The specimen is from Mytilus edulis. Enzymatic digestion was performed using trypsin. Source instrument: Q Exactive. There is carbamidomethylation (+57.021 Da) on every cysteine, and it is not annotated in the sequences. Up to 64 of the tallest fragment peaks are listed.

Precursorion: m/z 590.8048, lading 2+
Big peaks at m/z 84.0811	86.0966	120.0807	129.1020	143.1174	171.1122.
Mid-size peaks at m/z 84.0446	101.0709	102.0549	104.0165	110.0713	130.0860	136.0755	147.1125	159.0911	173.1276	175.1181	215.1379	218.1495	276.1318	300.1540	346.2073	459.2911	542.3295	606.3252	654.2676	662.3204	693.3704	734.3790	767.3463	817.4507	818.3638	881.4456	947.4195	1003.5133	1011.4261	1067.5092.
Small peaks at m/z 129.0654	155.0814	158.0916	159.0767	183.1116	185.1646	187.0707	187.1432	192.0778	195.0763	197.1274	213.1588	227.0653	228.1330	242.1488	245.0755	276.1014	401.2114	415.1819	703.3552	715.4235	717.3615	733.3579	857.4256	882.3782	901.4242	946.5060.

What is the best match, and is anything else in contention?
{"IGEFQM(ox)IQAK": "99%"}

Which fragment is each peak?
84.0446 E-H2O immonium | 84.0811 K-NH3 immonium | 86.0966 L/I immonium | 101.0709 Q immonium | 102.0549 E immonium | 120.0807 F immonium | 129.1020 y1-H2O+ | 130.0860 y1-NH3+ | 143.1174 a2+ | 147.1125 y1+ | 159.0767 int(GE-CO) | 171.1122 b2+ | 187.0707 int(GE) | 218.1495 y2+ | 242.1488 int(IQ) | 276.1014 int(QM(ox)) | 276.1318 int(FQ) | 300.1540 b3+ | 346.2073 y3+ | 459.2911 y4+ | 542.3295 y5-CH4SO+ | 606.3252 y5+ | 717.3615 y6-NH3+ | 734.3790 y6+ | 817.4507 y7-CH4SO+ | 818.3638 b7-NH3+ | 881.4456 y7+ | 1003.5133 y9-CH4SO+ | 1067.5092 y9+